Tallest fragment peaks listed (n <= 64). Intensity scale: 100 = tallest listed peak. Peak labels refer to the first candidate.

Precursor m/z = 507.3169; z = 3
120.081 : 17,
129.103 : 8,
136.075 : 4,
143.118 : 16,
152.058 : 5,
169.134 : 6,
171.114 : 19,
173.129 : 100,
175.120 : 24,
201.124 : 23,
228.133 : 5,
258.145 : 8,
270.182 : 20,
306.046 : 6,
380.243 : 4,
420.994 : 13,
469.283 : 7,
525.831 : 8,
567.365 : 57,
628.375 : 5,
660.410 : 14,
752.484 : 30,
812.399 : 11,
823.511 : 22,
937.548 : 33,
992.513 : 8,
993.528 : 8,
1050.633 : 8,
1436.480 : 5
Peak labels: 175.12 = y1 +R | 567.37 = y5 | 752.48 = y7 +GK | 823.51 = y8 +A | 937.55 = y9 +N | 469.28 = y9(2+) | 525.83 = y10(2+) +L | 660.41 = y13(2+) +GLV | 201.12 = b2 +SL | 258.15 = b3 +G | 1050.63 = b11 | 173.13 = a2 | 143.12 = internal LG-CO | 171.11 = internal LG | 228.13 = internal LN | 270.18 = internal GLV
Match: SLGLVLNAGKPPVVR (prob. 0.99)
PTMs: none
Calculated monoisotopic mass: 1518.9246 Da
Precursor error: +2.8 ppm
Backbone bonds with an ion: 9 of 14
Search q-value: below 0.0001
Neutral mass: 1518.929 Da

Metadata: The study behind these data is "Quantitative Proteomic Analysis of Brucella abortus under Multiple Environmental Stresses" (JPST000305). Taxon: Brucella abortus. Conditions of this sample: strain: 104-M; material: cells. Enzymatic digestion was performed using trypsin. The measurements were made on Q Exactive.